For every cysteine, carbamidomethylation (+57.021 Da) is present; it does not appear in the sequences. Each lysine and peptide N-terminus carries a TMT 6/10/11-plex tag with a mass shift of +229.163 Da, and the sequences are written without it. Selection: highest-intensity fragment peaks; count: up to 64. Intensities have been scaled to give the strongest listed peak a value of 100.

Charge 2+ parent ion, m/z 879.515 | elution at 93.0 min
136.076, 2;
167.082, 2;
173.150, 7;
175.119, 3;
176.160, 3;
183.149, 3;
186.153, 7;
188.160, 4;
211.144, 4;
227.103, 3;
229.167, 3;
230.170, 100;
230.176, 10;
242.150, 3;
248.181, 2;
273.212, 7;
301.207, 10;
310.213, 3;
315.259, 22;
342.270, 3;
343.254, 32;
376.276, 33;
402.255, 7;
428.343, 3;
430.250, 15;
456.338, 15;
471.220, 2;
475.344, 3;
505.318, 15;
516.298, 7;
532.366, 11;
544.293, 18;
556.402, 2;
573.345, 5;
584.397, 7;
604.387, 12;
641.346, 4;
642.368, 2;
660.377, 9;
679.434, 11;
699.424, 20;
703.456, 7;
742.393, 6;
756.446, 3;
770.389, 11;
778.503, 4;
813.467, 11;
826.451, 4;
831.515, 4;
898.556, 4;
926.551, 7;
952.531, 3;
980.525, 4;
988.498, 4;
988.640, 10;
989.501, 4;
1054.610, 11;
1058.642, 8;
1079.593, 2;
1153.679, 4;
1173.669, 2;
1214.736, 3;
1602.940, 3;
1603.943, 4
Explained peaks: y1 +K (376.276) | y2 +V (475.344) | y3 +G (532.366) | y4 +F (679.434) | y5 +V (778.503) | y7 +PL (988.640) | y9 +PE (1214.736) | b1 +A (301.207) | b2 +E (430.250) | b3 +N (544.293) | b4 +P (641.346) | b5 +E (770.389) | b7 +PL (980.525) | b8 +V (1079.593) | a1 (273.212) | a2 (402.255) | a3 (516.298) | a5 (742.393) | a7 (952.531) | internal PLV (310.213) | intact tag (230.170)
Likeliest peptide: AENPEPLVFGVK
Confidence in the match: almost certain
Modified residues: only the fixed ones
Molecular formula: C76[13C]8H134N16[15N]2O22
Monoisotopic mass: 1757.0129 Da
Intensity explained: 49%
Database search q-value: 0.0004
Neutral mass: 1757.015 Da
Apparently also in the isolation window: ILQDGGLQVVEK [z=2] - b2 (456.338) | y2 (505.318) | b3 (584.397) | y3 (604.387) | b4 (699.424) | y4 (703.456) | b5 (756.446) | b6 (813.467) | y5 (831.515) | b7 (926.551) | b8 (1054.610) | y8 (1058.642) | b9 (1153.679) | y9 (1173.669)

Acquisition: This one is from Homo sapiens. Experimental condition: run type: fraction series; material: cells; fraction: 5. Digestion enzyme: trypsin. Note that the data were acquired on Q Exactive HF with HCD fragmentation.